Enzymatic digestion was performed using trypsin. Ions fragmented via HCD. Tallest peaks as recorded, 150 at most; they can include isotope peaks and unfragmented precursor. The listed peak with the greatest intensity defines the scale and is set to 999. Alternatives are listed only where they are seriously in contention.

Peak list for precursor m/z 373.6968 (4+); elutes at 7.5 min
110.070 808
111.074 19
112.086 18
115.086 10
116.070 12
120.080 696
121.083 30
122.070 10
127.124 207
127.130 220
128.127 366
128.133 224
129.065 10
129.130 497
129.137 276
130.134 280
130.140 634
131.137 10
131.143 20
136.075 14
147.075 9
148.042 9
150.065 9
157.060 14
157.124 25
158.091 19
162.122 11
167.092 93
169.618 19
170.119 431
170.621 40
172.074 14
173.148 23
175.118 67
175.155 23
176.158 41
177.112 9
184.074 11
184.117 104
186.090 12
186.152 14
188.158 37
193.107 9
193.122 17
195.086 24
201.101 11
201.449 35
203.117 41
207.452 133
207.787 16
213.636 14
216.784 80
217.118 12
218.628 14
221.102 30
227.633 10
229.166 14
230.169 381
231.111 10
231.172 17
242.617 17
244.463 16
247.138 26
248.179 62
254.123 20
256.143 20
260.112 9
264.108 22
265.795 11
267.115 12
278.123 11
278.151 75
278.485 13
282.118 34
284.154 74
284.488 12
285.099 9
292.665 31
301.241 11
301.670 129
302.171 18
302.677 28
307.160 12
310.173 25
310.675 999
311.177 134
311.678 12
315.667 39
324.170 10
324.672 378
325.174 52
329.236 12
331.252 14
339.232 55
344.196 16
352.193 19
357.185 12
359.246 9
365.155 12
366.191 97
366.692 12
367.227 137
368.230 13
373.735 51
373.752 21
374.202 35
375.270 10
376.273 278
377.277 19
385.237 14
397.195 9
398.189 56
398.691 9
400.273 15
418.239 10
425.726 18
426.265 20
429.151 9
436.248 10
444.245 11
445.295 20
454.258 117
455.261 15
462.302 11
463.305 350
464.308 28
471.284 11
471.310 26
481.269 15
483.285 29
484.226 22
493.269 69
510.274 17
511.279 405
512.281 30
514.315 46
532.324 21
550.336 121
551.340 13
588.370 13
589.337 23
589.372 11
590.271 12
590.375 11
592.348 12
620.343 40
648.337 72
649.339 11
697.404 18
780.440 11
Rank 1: [+229.1629]-HSGHM[+15.9949]FSSK[+229.1629]
Assignment confidence: 99%
Competing matches: none
Modified residues: a TMT 6/10/11-plex tag on the N-terminus, oxidation on M5 and a TMT 6/10/11-plex tag on K9
Formula: C59[13C]8H104N16[15N]2O18S
Matched intensity: 68%
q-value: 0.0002
Order not shown by the fragments: none
Matched peaks: 110.070 -> imm. H, 120.080 -> imm. F, 130.140 -> reporter, 129.130 -> reporter, 511.279 -> b3+, 230.169 -> intact tag, 324.672 -> b4++, 128.127 -> reporter, 463.305 -> y2+, 130.134 -> reporter, 376.273 -> y1+, 129.137 -> reporter, 128.133 -> reporter, 127.130 -> reporter, 127.124 -> reporter, 367.227 -> b1+, 550.336 -> y3+, 454.258 -> b2+, 184.117 -> b1++, 167.092 -> internal GH-CO, 216.784 -> b4+++, 648.337 -> b4+, 493.269 -> b3-H2O+, 398.189 -> b5++, 339.232 -> a1+, 325.174 -> b4++ M+1, 620.343 -> a4+, 315.667 -> b4-H2O++, 282.118 -> internal SGH, 121.083 -> imm. F M+1, 512.281 -> b3+ M+1, 483.285 -> a3+, 464.308 -> y2+ M+1, 247.138 -> b3-H2O++, 195.086 -> internal GH, 264.108 -> internal SGH-H2O, 532.324 -> y3-H2O+, 256.143 -> b3++, 445.295 -> y2-H2O+, 426.265 -> a2+, 131.143 -> reporter, 377.277 -> y1+ M+1, 111.074 -> imm. H M+1, 697.404 -> y4+, 231.172 -> intact tag M+1, 455.261 -> b2+ M+1, 218.628 -> b2-H2O++, 368.230 -> b1+ M+1, 551.340 -> y3+ M+1, 217.118 -> b4+++ M+1, 649.339 -> b4+ M+1, 780.440 -> y5-CH4SO+, 265.795 -> b5+++, 436.248 -> b2-H2O+, 227.633 -> b2++, 131.137 -> reporter, 285.099 -> internal HM[+15.9949], 359.246 -> y1-NH3+, 429.151 -> internal SGHM[+15.9949], 398.691 -> b5++ M+1